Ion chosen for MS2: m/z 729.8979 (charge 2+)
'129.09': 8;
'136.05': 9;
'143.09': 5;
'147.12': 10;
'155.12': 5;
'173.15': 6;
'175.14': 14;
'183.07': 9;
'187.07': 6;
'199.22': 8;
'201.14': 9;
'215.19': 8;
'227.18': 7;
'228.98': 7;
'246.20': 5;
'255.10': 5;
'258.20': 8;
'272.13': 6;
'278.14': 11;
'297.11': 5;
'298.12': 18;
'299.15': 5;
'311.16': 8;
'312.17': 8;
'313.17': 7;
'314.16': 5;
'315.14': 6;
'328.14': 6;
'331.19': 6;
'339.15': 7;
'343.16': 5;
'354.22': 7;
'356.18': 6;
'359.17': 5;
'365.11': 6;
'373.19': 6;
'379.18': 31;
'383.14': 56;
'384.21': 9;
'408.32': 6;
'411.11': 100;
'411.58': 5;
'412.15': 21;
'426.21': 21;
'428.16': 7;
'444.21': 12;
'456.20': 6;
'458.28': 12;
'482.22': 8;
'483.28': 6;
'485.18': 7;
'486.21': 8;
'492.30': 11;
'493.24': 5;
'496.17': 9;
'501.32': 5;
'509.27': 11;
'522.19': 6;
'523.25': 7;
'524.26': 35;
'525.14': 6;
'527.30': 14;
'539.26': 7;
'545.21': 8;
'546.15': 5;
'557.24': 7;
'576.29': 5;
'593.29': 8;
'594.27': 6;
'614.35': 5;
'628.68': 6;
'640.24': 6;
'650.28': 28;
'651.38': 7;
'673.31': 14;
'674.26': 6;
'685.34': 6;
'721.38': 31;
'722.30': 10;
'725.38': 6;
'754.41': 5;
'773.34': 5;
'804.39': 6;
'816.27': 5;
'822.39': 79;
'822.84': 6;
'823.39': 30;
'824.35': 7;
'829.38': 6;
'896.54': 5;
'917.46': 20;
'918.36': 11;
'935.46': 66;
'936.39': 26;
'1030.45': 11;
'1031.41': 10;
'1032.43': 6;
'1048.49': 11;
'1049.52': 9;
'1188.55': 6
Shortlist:
  [Gln->pyro-Glu]-QADLLITAGTITMK (very high)
PTMs: cyclisation to pyroglutamate on the N-terminus
Monoisotopic mass: 1457.7800 Da
Mass error: +0.9 ppm
Intensity explained: 53%
Source protein: NAD(P)H-quinone oxidoreductase subunit K (ndhK, Q10YT4)
Taxon: Trichodesmium erythraeum
Interpreted peaks: 147.12 is y1 +K | 278.14 is y2 +M | 379.18 is y3 +T | 492.30 is y4 +I | 593.29 is y5 +T | 650.28 is y6 +G | 721.38 is y7 +A | 822.39 is y8 +T | 935.46 is y9 +I | 1048.49 is y10 +L | 183.07 is b2 +[Gln->pyro-Glu]-QA | 298.12 is b3 +D | 411.11 is b4 +L | 524.26 is b5 +L | 129.09 is y1-H2O | 576.29 is y5-NH3 | 804.39 is y8-H2O | 917.46 is y9-H2O | 155.12 is a2 | 383.14 is a4 | 496.17 is a5 | 525.14 is b5 M+1 | 651.38 is y6 M+1 | 722.30 is y7 M+1 | 918.36 is y9-H2O M+1 | 936.39 is y9 M+1 | 1049.52 is y10 M+1

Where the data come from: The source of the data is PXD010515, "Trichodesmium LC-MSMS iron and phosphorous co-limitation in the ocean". Sample species: Trichodesmium erythraeum IMS101. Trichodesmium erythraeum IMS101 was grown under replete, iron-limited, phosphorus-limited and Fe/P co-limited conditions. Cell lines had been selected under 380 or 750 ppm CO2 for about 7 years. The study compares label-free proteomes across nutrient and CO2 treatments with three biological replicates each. The sample: strain: IMS101. The proteins underwent trypsin digestion. Instrument | Orbitrap Fusion. Fragment m/z values are accurate only to about 0.5.